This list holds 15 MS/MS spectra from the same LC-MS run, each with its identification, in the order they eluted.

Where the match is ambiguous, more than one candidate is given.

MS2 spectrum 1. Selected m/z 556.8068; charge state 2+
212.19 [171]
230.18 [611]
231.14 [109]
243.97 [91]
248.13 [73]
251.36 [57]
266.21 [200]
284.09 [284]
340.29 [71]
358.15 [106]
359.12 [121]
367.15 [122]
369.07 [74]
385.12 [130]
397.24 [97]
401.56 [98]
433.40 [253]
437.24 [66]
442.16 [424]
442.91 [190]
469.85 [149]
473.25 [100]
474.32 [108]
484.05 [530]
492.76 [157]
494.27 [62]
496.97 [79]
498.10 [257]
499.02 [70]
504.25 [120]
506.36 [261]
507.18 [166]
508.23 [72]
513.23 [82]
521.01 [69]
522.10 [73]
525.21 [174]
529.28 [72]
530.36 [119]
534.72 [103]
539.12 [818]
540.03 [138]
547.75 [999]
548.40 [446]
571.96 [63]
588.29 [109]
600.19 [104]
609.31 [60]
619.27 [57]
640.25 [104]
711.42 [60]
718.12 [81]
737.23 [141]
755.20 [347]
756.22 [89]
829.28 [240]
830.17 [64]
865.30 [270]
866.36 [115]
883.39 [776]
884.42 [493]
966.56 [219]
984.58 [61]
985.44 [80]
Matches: {"TKKDDQIHK": "secure, 99%"}
Backbone bonds with an ion: 8 of 8; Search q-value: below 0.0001; Organism: Bacillus subtilis
Assignments:
ion	m/z
y2 +HK	284.09
y3 +I	397.24
y4 +Q	525.21
y5 +D	640.25
y6 +D	755.20
y7 +K	883.39
y7++	442.16
y8++ +K	506.36
b2 +TK	230.18
b3 +K	358.15
b4 +D	473.25
b5 +D	588.29
b7 +QI	829.28
b8 +H	966.56
b8++	484.05
y6-H2O	737.23
y6-H2O++	369.07
y7-H2O	865.30
b2-H2O	212.19
b3-H2O	340.29
precursor-H2O++	547.75
y6 iso1	756.22
b7 iso1	830.17
y7-H2O iso1	866.36
y7 iso1	884.42

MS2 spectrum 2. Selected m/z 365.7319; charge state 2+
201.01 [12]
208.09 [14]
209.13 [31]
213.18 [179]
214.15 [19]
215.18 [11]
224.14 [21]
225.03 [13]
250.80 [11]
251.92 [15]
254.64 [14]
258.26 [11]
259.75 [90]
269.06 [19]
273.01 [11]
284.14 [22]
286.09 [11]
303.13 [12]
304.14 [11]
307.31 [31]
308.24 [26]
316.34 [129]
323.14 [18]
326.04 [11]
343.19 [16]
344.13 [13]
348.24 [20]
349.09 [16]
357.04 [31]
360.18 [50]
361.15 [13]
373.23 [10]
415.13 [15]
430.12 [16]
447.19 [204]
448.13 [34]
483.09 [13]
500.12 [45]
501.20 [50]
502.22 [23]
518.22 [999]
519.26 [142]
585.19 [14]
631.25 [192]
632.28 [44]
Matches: {"VLASGKR": "secure, 99%"}
Backbone bonds with an ion: 4 of 6; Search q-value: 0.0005; Organism: Bacillus subtilis
Assignments:
ion	m/z
y3 +GKR	360.18
y4 +S	447.19
y4++	224.14
y5 +A	518.22
y5++	259.75
y6 +L	631.25
y6++	316.34
b2 +VL	213.18
b3 +A	284.14
y5-NH3	501.20
y3 iso1	361.15
y4 iso1	448.13
y5-NH3 iso1	502.22
y5 iso1	519.26
y6 iso1	632.28

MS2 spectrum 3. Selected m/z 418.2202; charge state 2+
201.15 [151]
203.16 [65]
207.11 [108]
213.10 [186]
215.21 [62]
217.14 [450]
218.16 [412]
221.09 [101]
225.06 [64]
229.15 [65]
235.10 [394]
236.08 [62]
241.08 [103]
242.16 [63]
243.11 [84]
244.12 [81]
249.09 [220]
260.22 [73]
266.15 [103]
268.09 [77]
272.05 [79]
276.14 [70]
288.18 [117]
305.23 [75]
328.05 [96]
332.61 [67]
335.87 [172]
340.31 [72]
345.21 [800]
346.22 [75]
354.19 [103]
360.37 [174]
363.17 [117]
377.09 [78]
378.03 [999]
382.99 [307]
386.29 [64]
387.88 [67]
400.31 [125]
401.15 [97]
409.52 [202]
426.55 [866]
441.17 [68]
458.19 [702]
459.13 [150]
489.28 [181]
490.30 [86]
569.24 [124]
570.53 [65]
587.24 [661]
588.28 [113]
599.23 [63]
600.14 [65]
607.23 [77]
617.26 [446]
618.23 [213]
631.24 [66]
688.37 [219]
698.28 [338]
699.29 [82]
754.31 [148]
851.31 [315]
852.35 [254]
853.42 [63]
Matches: {"M[+15.9949]TELGIR": "secure, 99%"}
Backbone bonds with an ion: 5 of 6; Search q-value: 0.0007
Assignments:
ion	m/z
y2 +IR	288.18
y3 +G	345.21
y4 +L	458.19
y5 +E	587.24
y6 +T	688.37
b2 +M[+15.9949]T	249.09
b3 +E	378.03
y4-NH3	441.17
y5-H2O	569.24
a2	221.09
y4 iso1	459.13
y5 iso1	588.28

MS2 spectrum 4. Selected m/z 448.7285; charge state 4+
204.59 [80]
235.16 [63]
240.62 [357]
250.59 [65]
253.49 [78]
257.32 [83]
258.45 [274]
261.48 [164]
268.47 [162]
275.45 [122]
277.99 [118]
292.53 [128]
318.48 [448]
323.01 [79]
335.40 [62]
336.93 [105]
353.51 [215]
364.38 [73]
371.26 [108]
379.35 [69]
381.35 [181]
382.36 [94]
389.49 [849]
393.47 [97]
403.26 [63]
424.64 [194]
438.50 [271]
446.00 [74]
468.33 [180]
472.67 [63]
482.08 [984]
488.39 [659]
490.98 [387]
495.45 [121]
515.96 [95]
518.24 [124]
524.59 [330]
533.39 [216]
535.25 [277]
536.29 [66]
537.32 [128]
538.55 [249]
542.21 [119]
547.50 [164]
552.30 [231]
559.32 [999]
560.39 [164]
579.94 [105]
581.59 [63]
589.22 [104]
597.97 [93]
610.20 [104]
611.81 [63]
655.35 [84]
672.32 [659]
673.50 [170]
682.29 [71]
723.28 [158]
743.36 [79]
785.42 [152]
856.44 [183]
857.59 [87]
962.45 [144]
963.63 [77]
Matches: {"EKIDIEHDLFNYQK": "secure, 99%"}
Backbone bonds with an ion: 6 of 13; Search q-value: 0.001; Organism: Bacillus subtilis
Assignments:
ion	m/z
y2 +QK	275.45
y3 +Y	438.50
y4 +N	552.30
b3 +EKI	371.26
b8++	490.98
b9++ +L	547.50
y2-H2O	257.32
b3-H2O	353.51
b5-H2O	581.59
b7-H2O++	424.64
b8-H2O++	482.08
b9-H2O++	538.55

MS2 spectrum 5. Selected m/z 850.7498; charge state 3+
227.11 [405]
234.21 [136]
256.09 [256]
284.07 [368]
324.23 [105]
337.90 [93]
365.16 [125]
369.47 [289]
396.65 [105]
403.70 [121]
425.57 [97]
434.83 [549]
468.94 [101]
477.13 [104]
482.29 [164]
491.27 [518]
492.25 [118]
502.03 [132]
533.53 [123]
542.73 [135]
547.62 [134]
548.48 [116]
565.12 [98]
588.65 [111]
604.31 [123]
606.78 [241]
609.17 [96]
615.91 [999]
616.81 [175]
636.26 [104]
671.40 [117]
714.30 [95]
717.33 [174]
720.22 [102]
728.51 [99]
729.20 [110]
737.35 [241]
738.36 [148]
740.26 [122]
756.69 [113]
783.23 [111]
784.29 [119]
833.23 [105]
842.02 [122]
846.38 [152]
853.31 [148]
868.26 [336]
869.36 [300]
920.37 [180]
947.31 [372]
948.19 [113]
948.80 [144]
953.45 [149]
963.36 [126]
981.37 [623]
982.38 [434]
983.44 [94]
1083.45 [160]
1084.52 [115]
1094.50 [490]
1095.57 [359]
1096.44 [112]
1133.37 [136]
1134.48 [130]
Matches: {"KPAHTAMMLIPEPWTENTHMSK": "secure, 99%"}
Backbone bonds with an ion: 12 of 21; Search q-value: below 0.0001; Organism: Bacillus subtilis
Assignments:
ion	m/z
y2 +SK	234.21
y3 +M	365.16
y4 +H	502.03
y6 +NT	717.33
y7 +E	846.38
y8 +T	947.31
y9 +W	1133.37
y10++ +P	615.91
y14++	842.02
b7	737.35
b7++	369.47
b8 +M	868.26
b8++	434.83
b9 +L	981.37
b9++	491.27
b10 +I	1094.50
b9-H2O	963.36
b7 iso1	738.36
y8 iso1	948.19
b9 iso1	982.38
b10 iso1	1095.57

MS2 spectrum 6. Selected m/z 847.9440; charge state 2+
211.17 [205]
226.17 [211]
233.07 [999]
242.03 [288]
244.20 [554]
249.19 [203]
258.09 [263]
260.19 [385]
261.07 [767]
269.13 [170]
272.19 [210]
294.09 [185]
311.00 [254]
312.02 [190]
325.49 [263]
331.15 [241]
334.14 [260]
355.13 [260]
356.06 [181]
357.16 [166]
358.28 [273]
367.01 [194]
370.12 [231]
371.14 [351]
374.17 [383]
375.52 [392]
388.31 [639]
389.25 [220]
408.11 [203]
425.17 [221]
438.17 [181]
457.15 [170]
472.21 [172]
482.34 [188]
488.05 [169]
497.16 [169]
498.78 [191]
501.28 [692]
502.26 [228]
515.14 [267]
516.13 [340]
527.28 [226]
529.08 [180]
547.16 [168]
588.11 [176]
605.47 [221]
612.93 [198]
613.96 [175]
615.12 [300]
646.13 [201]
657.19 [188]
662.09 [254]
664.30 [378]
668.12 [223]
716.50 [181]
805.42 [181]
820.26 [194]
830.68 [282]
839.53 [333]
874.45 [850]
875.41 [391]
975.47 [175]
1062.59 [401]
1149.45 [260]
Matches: {"M[+15.9949]LNNGSSTPLYIQLK": "secure, 99%"}
Backbone bonds with an ion: 9 of 14; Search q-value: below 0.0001; Organism: Bacillus subtilis
Assignments:
ion	m/z
y2 +LK	260.19
y3 +Q	388.31
y4 +I	501.28
y5 +Y	664.30
y7 +PL	874.45
y8 +T	975.47
y9 +S	1062.59
y10 +S	1149.45
b2 +M[+15.9949]L	261.07
y3-H2O	370.12
y3-NH3	371.14
b4-NH3	472.21
b5-NH3	529.08
b6-H2O	615.12
a2	233.07
y3 iso1	389.25
y4 iso1	502.26
y7 iso1	875.41

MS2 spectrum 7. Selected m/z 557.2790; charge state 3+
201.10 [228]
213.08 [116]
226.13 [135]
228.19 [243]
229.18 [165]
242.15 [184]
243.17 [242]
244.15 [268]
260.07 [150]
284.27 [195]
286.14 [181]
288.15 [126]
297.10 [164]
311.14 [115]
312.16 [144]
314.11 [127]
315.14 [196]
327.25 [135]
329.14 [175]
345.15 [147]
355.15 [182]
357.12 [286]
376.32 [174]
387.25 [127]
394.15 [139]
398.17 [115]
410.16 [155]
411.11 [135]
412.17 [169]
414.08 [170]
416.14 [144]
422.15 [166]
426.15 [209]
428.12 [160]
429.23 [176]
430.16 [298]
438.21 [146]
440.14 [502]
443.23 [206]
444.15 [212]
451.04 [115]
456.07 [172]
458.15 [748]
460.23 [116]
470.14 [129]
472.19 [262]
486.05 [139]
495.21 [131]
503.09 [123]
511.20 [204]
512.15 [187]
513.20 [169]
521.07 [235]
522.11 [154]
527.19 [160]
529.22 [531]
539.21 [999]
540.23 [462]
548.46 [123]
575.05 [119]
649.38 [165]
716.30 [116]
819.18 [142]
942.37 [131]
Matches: {"DGSINIQGVMEELHK": "probable, 90%"}
Backbone bonds with an ion: 4 of 14; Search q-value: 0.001; Organism: Bacillus subtilis
Assignments:
ion	m/z
y2 +HK	284.27
y8	942.37
y11++ +NIQ	649.38
b3 +DGS	260.07
b4-H2O	355.15
b5-NH3	470.14

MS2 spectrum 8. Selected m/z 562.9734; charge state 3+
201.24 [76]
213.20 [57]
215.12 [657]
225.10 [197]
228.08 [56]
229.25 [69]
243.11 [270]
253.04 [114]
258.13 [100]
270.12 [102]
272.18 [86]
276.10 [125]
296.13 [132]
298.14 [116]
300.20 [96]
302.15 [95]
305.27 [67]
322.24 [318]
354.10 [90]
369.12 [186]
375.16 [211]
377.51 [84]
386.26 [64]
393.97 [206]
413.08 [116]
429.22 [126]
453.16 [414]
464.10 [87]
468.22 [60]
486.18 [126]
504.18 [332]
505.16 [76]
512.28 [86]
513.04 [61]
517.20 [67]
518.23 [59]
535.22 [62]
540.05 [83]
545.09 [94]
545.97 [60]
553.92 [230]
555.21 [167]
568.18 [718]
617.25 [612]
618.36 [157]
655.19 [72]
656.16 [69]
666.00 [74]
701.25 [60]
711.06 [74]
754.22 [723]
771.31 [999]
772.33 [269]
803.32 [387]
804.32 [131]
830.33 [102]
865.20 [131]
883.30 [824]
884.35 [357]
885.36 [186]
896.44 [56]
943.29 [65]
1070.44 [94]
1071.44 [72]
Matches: {"IRLGDTDLWIEVEK": "secure, 99%"}
Backbone bonds with an ion: 8 of 13; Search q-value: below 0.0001; Organism: Bacillus subtilis
Assignments:
ion	m/z
y2 +EK	276.10
y3 +V	375.16
y4 +E	504.18
y5 +I	617.25
y6 +W	803.32
b2 +IR	270.12
b5 +LGD	555.21
b7 +TD	771.31
b7++	386.26
b9 +LW	1070.44
y2-H2O	258.13
y4-H2O	486.18
b2-NH3 or y4++	253.04
y4 iso1	505.16
y5 iso1	618.36
b7 iso1	772.33
y6 iso1	804.32
b9 iso1	1071.44

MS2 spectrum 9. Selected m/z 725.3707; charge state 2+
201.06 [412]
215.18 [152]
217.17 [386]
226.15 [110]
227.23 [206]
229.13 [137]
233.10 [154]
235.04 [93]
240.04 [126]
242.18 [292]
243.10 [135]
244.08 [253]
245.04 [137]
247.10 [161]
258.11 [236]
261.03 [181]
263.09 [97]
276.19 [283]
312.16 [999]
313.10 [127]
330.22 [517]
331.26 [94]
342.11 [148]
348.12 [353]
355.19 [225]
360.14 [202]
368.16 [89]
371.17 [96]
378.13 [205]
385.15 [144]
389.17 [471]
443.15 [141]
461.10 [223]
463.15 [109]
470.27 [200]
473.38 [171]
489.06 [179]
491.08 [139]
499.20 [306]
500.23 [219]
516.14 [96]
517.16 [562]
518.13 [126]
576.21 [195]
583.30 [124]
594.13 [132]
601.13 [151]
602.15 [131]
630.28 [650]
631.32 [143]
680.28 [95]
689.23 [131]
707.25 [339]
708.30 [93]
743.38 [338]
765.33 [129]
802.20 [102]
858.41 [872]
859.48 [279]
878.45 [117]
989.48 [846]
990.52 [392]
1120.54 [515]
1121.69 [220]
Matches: {"ISEMMDIIQIEK": "secure, 99%"}
Backbone bonds with an ion: 9 of 11; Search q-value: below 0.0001; Organism: Bacillus subtilis
Assignments:
ion	m/z
y2 +EK	276.19
y3 +I	389.17
y4 +Q	517.16
y5 +I	630.28
y6 +I	743.38
y7 +D	858.41
y8 +M	989.48
y9 +M	1120.54
b2 +IS	201.06
b3 +E	330.22
b4 +M	461.10
b6 +MD	707.25
y2-H2O	258.11
y3-H2O	371.17
y4-H2O	499.20
b3-H2O	312.16
b4-H2O	443.15
b6-H2O	689.23
b7-H2O	802.20
y4 iso1	518.13
y5 iso1	631.32
b6 iso1	708.30
y7 iso1	859.48
y8 iso1	990.52
y9 iso1	1121.69

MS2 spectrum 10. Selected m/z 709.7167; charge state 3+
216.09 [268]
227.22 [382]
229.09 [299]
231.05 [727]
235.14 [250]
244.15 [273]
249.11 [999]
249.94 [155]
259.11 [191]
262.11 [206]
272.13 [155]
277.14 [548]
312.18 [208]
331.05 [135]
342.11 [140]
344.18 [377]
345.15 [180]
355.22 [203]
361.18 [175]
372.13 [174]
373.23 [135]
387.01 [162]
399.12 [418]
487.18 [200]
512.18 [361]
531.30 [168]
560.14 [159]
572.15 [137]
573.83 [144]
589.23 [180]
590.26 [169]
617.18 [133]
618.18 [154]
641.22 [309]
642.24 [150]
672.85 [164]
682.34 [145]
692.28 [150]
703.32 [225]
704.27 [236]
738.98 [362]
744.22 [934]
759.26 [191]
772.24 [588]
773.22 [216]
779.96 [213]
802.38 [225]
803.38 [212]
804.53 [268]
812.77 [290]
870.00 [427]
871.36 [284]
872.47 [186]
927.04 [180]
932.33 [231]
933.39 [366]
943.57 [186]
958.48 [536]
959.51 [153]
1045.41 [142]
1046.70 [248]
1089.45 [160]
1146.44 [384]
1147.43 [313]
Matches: {"IITELAPEDDDLVLTKWR": "probable, 90%"}
Backbone bonds with an ion: 5 of 17; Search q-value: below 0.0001; Organism: Bacillus subtilis
Assignments:
ion	m/z
y2 +WR	361.18
y5 +LTK	703.32
y6 +V	802.38
y12++	744.22
b2 +II	227.22
b6	641.22
b6 iso1	642.24

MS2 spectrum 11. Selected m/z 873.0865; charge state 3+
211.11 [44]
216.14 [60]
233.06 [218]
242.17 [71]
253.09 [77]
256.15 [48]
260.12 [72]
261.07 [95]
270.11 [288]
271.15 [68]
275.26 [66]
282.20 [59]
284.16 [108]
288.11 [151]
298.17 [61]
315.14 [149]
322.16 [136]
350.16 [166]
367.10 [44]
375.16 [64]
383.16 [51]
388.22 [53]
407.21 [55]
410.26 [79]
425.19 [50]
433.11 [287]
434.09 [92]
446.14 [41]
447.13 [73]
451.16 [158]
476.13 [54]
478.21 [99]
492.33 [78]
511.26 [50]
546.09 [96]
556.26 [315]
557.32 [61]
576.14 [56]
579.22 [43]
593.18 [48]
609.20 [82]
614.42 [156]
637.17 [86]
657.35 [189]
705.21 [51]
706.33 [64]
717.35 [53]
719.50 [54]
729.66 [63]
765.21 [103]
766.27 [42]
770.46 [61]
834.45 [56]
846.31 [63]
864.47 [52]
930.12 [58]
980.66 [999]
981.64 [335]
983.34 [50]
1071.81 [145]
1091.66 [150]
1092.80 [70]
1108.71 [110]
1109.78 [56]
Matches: {"M[+15.9949]INTPWYEEPIPFHEAAEIGTR": "secure, 99%"}
Backbone bonds with an ion: 10 of 21; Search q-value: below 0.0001; Organism: Bacillus subtilis
Assignments:
ion	m/z
y4	446.14
y5++ +E	288.11
y7 +AA	717.35
y8 +E	846.31
y11++ +PFH	614.42
y13++ +PI	719.50
y16++ +YEE	930.12
y18++ +PW	1071.81
b2 +M[+15.9949]I	261.07
b3 +N	375.16
b4 +T	476.13
y3-H2O	315.14
b5-NH3	556.26
a2	233.06

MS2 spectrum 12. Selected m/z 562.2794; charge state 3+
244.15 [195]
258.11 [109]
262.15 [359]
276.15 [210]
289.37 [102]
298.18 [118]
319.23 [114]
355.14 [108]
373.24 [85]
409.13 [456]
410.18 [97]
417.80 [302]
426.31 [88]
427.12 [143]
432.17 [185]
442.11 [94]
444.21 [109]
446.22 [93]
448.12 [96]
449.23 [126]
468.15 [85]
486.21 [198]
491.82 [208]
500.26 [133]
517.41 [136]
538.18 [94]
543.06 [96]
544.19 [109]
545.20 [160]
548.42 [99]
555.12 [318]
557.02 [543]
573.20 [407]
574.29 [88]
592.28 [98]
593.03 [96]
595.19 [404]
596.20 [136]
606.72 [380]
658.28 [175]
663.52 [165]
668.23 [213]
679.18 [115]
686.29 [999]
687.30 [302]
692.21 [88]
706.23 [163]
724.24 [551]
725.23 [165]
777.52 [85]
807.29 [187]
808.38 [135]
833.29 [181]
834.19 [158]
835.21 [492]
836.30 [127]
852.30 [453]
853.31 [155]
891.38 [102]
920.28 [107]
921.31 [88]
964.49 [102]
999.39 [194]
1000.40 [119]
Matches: {"KDEISLFQEWFDK": "secure, 99%"}
Backbone bonds with an ion: 8 of 12; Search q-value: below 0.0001; Organism: Bacillus subtilis
Assignments:
ion	m/z
y2 +DK	262.15
y3 +F	409.13
y4 +W	595.19
y4++	298.18
y5 +E	724.24
y6 +Q	852.30
y6++	427.12
y7 +F	999.39
y7++	500.26
y8++ +L	557.02
b4	486.21
b5 +S	573.20
b6 +L	686.29
b7 +F	833.29
y5-H2O	706.23
b4-H2O	468.15
y3 iso1	410.18
b5 iso1	574.29
y4 iso1	596.20
b6 iso1	687.30
y5 iso1	725.23
y6 iso1	853.31
y7 iso1	1000.40

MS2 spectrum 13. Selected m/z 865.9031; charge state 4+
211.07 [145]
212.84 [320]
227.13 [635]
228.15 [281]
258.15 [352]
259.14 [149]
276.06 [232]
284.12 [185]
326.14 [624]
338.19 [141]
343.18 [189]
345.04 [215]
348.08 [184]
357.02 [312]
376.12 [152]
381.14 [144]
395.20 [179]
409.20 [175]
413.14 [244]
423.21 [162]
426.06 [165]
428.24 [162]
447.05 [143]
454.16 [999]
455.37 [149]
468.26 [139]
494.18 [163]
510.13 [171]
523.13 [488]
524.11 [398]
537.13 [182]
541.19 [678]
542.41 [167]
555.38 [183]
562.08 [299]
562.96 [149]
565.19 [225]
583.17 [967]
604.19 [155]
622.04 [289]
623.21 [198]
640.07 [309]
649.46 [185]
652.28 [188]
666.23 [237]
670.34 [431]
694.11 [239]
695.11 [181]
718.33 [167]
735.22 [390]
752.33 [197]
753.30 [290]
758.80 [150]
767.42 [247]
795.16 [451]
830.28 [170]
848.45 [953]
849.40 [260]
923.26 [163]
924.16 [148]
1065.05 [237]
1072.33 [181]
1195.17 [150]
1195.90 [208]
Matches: {"FQFSQSSFLPDYADPISFLEAFQTGNSM[+15.9949]NR": "probable, 90%"}
Backbone bonds with an ion: 9 of 29; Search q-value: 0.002; Organism: Bacillus subtilis
Assignments:
ion	m/z
y4	523.13
y6 +GN	694.11
y7 +T	795.16
y8 +Q	923.26
y21++	1195.17
b2 +FQ	276.06
b3 +F	423.21
b4 +S	510.13
b9	1072.33
b21++	1195.90
a3	395.20

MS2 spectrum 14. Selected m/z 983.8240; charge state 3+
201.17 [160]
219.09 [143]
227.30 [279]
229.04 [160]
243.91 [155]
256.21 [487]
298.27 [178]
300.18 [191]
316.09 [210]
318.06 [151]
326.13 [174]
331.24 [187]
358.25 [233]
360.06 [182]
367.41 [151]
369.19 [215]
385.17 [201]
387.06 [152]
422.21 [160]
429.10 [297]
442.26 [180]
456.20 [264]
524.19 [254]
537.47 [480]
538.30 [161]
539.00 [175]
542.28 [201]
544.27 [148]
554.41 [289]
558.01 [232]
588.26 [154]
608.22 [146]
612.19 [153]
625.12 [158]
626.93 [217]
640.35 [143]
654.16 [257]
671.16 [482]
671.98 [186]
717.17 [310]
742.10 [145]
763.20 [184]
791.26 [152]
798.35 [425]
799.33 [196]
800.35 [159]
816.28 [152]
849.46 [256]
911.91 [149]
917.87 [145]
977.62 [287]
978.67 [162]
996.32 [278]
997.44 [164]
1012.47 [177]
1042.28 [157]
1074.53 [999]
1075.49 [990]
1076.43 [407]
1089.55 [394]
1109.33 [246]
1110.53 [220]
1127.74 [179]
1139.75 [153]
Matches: {"LADELEPDIILMDLYMPEMSGLEAIK": "probable, 90%"}
Backbone bonds with an ion: 10 of 25; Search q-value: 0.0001; Organism: Bacillus subtilis
Assignments:
ion	m/z
y3 +AIK	331.24
y7	717.17
y10 +PEM	1074.53
b3 +LAD	300.18
b4 +E	429.10
b5 +L	542.28
b6 +E	671.16
b9 +PDI	996.32
b10 +I	1109.33
b14++	791.26
b5-H2O	524.19
b6 iso1	671.98
b9 iso1	997.44

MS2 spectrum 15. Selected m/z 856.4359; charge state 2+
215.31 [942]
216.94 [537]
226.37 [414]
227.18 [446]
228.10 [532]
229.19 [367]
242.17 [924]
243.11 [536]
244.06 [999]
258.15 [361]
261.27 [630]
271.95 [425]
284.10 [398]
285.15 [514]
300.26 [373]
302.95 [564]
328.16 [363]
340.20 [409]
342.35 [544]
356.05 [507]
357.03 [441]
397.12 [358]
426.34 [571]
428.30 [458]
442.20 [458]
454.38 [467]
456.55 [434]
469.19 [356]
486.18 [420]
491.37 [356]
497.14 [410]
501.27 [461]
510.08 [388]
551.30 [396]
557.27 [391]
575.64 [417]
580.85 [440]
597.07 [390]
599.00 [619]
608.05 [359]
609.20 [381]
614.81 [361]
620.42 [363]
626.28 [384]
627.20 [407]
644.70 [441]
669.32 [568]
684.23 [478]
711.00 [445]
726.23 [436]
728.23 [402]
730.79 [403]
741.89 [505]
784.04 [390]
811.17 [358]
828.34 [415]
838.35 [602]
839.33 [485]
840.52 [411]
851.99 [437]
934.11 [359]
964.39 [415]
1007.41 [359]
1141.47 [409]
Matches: {"DQELASDVHSEVVKR": "probable, 90%"}
Backbone bonds with an ion: 4 of 14; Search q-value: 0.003; Organism: Bacillus subtilis
Assignments:
ion	m/z
y4	501.27
b2 +DQ	244.06
b4 +EL	486.18
b5 +A	557.27
y2-H2O	285.15

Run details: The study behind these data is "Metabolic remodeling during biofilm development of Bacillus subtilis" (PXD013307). The sample was prepared from Bacillus subtilis subsp. subtilis NCIB 3610 = ATCC 6051 = DSM 10. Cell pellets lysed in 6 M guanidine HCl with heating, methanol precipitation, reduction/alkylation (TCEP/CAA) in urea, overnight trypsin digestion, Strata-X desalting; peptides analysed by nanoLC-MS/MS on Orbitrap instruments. Recorded for this sample: strain: NCIB 3610; material: pellicle biofilm cells; time: 28 h. Protein digestion was performed with trypsin. Ions fragmented via HCD. MS2 resolution: low (0.5 m/z tolerance).